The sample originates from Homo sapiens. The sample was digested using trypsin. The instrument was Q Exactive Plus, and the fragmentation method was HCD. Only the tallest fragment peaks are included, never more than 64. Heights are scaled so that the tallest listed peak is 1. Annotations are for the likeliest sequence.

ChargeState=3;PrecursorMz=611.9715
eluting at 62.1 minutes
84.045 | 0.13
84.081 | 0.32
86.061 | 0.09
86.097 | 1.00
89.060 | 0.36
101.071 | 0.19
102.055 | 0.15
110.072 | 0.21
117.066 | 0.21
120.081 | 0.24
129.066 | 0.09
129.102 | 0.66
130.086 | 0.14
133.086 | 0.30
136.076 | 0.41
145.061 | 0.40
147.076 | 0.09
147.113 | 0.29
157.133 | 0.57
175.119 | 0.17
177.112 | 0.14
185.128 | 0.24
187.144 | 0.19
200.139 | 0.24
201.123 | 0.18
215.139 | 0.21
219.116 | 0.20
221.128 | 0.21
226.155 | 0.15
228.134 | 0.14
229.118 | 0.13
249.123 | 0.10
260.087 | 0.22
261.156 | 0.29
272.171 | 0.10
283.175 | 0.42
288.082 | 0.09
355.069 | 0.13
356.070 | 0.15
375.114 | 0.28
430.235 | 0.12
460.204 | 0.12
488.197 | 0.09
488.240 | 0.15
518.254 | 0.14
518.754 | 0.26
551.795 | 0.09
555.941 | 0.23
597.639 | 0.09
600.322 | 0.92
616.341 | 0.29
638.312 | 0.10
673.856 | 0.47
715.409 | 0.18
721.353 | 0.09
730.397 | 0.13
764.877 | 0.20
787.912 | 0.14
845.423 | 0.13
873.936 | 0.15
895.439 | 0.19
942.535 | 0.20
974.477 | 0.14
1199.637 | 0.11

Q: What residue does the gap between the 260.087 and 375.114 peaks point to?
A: Spacing 115.027 -> aspartate (D), residue mass 115.027.

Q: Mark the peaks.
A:
86.10	L/I immonium
600.32	y12^2
129.10	y1-18
157.13	AI-28 internal
673.86	y13^2
145.06	b2
84.08	K-17 immonium
261.16	y3
147.11	y1
616.34	y7
375.11	b4
185.13	AI internal
120.08	F immonium
260.09	b3
117.07	a2
201.12	DL-28 internal
226.16	PK internal
873.94	y17^2
228.13	IGG internal
787.91	y15^2
130.09	y1-17
229.12	DL internal
730.40	y14^2
845.42	y16^2
430.24	y9^2
460.20	a5
1199.64	y12
551.80	y11^2
488.20	b5
288.08	GDD internal

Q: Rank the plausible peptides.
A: SGDDLFPKDDKGNAIGGK (confidence 0.99)

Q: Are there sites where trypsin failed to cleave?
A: 2 in total, after K8 and K11.

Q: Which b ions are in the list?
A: b2, b3, b4 and b5.

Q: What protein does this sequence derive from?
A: Aldo-keto reductase family 1 member B10 (AKR1B10, O60218), residues 118 to 135.